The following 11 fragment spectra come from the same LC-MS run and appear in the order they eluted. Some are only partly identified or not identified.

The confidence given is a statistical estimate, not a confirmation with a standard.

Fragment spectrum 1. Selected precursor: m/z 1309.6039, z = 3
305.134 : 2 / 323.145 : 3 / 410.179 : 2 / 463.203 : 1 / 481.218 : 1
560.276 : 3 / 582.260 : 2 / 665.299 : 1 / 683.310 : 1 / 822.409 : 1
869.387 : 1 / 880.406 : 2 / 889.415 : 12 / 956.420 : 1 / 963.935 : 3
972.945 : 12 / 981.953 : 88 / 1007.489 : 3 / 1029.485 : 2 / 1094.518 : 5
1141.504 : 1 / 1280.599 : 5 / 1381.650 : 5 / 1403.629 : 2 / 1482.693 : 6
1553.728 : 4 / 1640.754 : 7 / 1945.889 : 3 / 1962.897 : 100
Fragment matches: none
Assignment: not identified

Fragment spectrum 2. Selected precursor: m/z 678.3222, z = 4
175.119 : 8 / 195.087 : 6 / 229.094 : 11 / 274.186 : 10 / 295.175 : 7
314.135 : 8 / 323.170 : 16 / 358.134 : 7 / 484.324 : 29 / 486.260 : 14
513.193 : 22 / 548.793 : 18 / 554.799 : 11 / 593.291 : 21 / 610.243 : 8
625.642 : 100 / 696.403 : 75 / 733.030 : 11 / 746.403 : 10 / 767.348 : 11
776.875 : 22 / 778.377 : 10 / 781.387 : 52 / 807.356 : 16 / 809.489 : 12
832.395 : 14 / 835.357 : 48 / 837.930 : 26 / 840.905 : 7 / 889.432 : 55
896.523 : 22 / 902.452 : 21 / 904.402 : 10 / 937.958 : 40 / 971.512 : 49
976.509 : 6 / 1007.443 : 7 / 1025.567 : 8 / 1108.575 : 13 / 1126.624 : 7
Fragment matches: none
Assignment: no reliable match

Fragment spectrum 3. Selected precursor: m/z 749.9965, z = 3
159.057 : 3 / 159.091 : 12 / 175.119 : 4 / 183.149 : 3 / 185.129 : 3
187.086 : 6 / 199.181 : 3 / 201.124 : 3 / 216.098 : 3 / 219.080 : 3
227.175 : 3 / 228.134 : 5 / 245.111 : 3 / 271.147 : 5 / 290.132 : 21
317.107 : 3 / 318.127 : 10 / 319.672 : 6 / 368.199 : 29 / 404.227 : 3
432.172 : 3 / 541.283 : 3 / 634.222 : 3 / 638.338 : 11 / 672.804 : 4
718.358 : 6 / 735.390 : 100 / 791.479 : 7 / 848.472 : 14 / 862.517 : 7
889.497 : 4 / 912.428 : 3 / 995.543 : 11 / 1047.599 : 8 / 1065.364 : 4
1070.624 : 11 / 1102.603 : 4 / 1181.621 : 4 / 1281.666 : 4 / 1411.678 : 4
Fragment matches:
y1 175.119
y4 404.227
y5 541.283
y5++ 271.147
y6 638.338
y6++ 319.672
y7 735.390
y7++ 368.199
y8 848.472
y9 995.543
y10 1181.621
y12 1411.678
b2 318.127
b3 432.172
y7-NH3 718.358
a2 290.132
internal NSD 317.107
immonium W 159.091
Assignment: MWNSDMADDWFIPPHAASR isolated at M+1 - almost certain

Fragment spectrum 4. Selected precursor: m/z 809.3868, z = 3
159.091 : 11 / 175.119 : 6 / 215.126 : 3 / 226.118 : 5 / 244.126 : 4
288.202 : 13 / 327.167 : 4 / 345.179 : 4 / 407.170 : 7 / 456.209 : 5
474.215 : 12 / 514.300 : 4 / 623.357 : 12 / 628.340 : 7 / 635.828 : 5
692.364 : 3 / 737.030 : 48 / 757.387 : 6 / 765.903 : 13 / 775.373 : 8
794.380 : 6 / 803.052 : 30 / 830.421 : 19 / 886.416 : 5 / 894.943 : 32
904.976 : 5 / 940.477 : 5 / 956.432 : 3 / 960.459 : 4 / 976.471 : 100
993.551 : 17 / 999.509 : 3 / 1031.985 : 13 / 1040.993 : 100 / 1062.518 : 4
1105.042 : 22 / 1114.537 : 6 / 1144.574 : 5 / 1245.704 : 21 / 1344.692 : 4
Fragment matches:
y1 175.119
y2 288.202
y4 514.300
y5 628.340
y6 757.387
y8 999.509
y9 1114.537
y10++ 635.828
y11++ 692.364
y12++ 765.903
y13++ 830.421
y14++ 894.943
y15++ 976.471
y16++ 1040.993
y17++ 1105.042
y17+++ 737.030
y18+++ 775.373
b3 345.179
b4 474.215
b15++ 956.432
y16-H2O++ 1031.985
b3-H2O 327.167
b4-H2O 456.209
prec-H2O+++ 803.052
Assignment: TDKEYEEFLRDLEENPELR isolated at M+1 - almost certain

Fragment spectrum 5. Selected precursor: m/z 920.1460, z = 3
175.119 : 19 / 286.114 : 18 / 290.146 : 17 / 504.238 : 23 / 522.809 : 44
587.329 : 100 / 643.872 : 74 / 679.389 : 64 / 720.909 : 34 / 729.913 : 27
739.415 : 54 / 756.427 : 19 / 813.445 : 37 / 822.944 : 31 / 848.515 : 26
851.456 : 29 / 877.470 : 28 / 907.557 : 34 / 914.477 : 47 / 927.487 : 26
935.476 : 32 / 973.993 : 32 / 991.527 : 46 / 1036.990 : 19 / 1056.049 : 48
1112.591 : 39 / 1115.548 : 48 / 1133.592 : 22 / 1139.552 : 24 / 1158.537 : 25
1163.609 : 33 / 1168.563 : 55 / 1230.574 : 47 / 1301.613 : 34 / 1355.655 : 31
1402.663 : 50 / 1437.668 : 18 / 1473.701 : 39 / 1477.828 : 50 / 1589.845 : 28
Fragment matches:
y7 848.515
y13 1477.828
y13++ 739.415
y15++ 877.470
y17++ 991.527
y18++ 1056.049
y19++ 1112.591
b3 286.114
y14-NH3 1589.845
Assignment: NGNFTLELDFEPFNASIPRPTLHK isolated at M+1 - highly likely

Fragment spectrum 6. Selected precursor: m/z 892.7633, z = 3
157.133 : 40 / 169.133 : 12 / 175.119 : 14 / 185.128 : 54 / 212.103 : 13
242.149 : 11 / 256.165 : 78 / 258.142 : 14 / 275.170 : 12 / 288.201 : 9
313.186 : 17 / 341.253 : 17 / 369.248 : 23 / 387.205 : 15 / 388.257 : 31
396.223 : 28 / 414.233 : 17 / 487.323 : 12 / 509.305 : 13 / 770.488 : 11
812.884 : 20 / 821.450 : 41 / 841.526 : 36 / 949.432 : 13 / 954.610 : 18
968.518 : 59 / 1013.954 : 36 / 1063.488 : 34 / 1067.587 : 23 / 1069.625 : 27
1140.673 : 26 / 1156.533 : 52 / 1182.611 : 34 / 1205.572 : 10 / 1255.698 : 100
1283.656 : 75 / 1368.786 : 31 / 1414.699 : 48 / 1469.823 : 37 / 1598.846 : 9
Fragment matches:
y1 175.119
y14++ 812.884
y17++ 949.432
y18++ 1013.954
y19++ 1063.488
y20++ 1156.533
Assignment: PAPVWVETGDAVGNMYSELREEAR - highly likely

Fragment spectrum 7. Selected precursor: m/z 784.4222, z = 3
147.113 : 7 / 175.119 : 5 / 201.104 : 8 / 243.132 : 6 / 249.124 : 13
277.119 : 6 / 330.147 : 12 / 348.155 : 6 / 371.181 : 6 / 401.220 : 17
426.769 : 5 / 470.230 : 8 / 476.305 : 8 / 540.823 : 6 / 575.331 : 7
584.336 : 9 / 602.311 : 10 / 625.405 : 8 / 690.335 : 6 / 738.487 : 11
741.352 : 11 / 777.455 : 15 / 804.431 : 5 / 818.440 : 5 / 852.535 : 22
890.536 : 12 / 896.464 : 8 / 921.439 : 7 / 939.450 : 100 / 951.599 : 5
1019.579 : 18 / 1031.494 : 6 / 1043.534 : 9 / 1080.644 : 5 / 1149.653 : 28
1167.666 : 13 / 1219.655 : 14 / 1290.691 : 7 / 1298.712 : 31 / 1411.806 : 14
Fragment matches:
y1 175.119
y3 401.220
y6 741.352
y6++ 371.181
y8 939.450
y8++ 470.230
b5 625.405
b6 738.487
b7 852.535
b7++ 426.769
b8 951.599
b8++ 476.305
b9 1080.644
b9++ 540.823
b10 1167.666
b10++ 584.336
b11 1298.712
b12 1411.806
y8-H2O 921.439
b10-H2O 1149.653
b10-H2O++ 575.331
Assignment: RLEILLNVESMIPTPQDPER isolated at M+1 - almost certain

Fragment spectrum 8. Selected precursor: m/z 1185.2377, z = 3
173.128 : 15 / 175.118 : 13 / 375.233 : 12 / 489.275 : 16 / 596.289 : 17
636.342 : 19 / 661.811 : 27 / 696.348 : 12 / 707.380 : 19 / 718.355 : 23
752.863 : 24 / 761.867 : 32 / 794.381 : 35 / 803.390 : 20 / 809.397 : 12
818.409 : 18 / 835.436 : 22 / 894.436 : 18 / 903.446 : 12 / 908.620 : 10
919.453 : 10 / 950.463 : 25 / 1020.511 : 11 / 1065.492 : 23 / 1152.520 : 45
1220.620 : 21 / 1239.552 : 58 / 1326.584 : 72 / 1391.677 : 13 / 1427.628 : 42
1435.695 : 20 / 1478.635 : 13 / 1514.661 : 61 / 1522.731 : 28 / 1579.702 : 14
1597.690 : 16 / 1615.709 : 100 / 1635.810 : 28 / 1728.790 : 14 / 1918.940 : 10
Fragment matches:
y1 175.118
y3 375.233
y4 489.275
y5 636.342
y6 707.380
y7 835.436
y8 950.463
y9 1065.492
y10 1152.520
y11 1239.552
y12 1326.584
y13 1427.628
y14 1514.661
y15 1615.709
y16 1728.790
b11 1220.620
b13 1391.677
b13++ 696.348
b14 1522.731
b14++ 761.867
b15 1635.810
b15++ 818.409
y15-H2O 1597.690
b14-H2O++ 752.863
b15-H2O++ 809.397
b17-H2O++ 903.446
a2 173.128
Assignment: SLPGIEELHLMGNMISTITSTSSSDDQAFNSLR isolated at M+2 - almost certain

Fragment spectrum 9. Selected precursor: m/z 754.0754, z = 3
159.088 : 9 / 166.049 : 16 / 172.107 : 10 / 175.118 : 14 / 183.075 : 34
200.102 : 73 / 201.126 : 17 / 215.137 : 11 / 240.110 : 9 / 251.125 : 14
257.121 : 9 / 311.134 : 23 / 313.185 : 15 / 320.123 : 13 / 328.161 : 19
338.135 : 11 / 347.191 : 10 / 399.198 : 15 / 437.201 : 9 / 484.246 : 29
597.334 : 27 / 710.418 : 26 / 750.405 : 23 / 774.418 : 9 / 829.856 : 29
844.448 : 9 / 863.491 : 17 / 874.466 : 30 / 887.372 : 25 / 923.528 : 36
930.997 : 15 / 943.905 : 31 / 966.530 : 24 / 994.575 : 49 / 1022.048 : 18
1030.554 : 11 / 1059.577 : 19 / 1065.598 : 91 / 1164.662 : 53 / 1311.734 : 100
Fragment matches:
y3 347.191
y4 484.246
y5 597.334
y6 710.418
y8 923.528
y9 994.575
y10 1065.598
y11 1164.662
y12 1311.734
y16++ 874.466
y17++ 930.997
y18++ 966.530
y19++ 1030.554
b2 200.102
b3 328.161
b4 399.198
y19-NH3++ 1022.048
b2-NH3 183.075
b3-NH3 311.134
a2 172.107
internal QQ 257.121
internal QAL 313.185
internal SSY-H2O 320.123
internal SSY 338.135
internal SSYV 437.201
Assignment: AQQALSSYVFVAANVILHAEK isolated at M+1 - almost certain

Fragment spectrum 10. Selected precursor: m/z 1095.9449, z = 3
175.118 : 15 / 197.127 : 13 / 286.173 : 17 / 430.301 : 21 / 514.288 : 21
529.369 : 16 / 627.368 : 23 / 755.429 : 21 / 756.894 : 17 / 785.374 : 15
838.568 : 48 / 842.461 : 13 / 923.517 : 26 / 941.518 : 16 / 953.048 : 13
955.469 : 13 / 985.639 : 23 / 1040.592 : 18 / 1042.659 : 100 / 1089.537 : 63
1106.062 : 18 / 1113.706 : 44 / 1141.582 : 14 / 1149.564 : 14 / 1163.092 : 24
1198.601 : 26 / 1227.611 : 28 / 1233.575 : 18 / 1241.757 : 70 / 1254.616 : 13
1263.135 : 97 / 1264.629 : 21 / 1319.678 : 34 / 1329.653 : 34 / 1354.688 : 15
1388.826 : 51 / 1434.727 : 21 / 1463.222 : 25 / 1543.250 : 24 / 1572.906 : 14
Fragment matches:
y4 430.301
y5 529.369
y8 838.568
y9 985.639
y10 1042.659
y11 1113.706
y13 1241.757
y14 1388.826
b3 286.173
b5 514.288
b6 627.368
b7 755.429
b8 842.461
b9 941.518
b10 1040.592
b9-H2O 923.517
internal PV 197.127
Assignment: TAIVELQSVVAESNAAQLAFGAAGFPVIVGILK isolated at M+2 - about even; or TAIVELQSVVAESNAAQ[+0.9840]LAFGAAGFPVIVGILK isolated at M+1 - less likely; or TAIVELQSVVAESN[+0.9840]AAQLAFGAAGFPVIVGILK isolated at M+1 - less likely
Either deamidation, or the instrument picked a heavier isotope.

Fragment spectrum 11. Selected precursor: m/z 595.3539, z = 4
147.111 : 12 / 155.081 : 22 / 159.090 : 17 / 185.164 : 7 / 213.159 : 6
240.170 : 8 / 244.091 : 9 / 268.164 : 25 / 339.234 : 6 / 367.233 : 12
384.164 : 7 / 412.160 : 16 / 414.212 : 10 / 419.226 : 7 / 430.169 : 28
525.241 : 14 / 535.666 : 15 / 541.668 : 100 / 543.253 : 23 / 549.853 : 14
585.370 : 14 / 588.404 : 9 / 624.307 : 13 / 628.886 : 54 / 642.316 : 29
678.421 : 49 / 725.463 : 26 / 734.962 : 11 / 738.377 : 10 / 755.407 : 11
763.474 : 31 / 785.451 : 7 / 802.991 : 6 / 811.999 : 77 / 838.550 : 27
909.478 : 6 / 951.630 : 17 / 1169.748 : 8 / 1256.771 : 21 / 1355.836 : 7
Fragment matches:
y1 147.111
y5 588.404
y6 725.463
y7 838.550
y8 951.630
y9++ 549.853
y10++ 585.370
y11 1256.771
y11++ 628.886
y12 1355.836
y12++ 678.421
y13++ 734.962
y14++ 763.474
y15++ 811.999
y15+++ 541.668
b2 244.091
b3 430.169
b4 543.253
b5 642.316
b6 755.407
b8 909.478
y15-H2O++ 802.991
b3-H2O 412.160
b4-H2O 525.241
b5-H2O 624.307
b6-NH3 738.377
internal PG 155.081
internal LV-CO 185.164
internal LV 213.159
internal LPG 268.164
internal VLPG 367.233
internal NWL 414.212
internal SAFI 419.226
immonium W 159.090
Assignment: ENWLVLPGIVSAFILHTVLKK isolated at M+1 - almost certain

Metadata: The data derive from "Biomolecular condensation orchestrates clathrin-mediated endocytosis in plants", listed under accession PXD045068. Sample origin: Arabidopsis thaliana. The sample: strain: PSB-D; material: cell suspension culture. The protein sample was treated with trypsin for digestion. Spectra from Q Exactive.